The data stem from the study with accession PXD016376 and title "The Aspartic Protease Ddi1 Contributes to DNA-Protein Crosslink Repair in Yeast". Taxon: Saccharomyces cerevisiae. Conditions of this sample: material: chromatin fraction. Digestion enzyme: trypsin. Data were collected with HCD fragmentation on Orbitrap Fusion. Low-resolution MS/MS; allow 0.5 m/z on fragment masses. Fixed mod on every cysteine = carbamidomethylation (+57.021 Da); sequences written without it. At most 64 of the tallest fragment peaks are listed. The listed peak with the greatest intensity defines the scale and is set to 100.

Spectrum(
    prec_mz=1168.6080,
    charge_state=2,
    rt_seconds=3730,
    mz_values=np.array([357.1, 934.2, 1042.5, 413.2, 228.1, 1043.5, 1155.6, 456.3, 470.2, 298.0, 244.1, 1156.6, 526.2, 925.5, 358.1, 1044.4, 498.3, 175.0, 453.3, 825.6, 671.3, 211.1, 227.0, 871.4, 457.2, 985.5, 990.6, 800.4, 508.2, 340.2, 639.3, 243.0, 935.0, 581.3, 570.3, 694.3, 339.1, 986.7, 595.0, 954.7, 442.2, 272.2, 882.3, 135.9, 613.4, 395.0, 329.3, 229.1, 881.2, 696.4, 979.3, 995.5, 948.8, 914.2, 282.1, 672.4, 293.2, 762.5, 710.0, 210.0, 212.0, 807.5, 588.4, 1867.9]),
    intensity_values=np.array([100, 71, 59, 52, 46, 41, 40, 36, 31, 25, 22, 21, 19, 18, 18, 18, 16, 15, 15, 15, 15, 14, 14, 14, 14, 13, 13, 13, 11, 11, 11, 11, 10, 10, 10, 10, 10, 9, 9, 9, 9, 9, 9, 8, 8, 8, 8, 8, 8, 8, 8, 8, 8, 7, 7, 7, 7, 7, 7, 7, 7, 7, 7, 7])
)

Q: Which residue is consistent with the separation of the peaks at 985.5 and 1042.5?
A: With a residue mass of 57.0, glycine (G) matches the gap of 57.0.

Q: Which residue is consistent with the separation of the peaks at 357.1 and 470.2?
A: They sit 113.1 apart, and that matches leucine or isoleucine (L/I) (residue mass 113.1).

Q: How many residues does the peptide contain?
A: Residues: 22.

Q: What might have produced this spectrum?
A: LNELPEADISVLGNAETNPALR
Estimated probability: 99%

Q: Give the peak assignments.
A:
b3 357.1
y18 2+ 934.2
y10 1042.5
b2 228.1
y10 M+1 1043.5
y11 1155.6
y4 456.3
b4 470.2
y11 M+1 1156.6
b3 M+1 358.1
y1 175.0
b4-NH3 453.3
y6 671.3
b2-NH3 211.1
y8 871.4
y4 M+1 457.2
y9 985.5
y19 2+ 990.6
y7 800.4
b3-NH3 340.2
y5 570.3
b3-H2O 339.1
y9 M+1 986.7
a4 442.2
b8 882.3
a3 329.3
b6 696.4
b9 995.5
y6 M+1 672.4
b2-H2O 210.0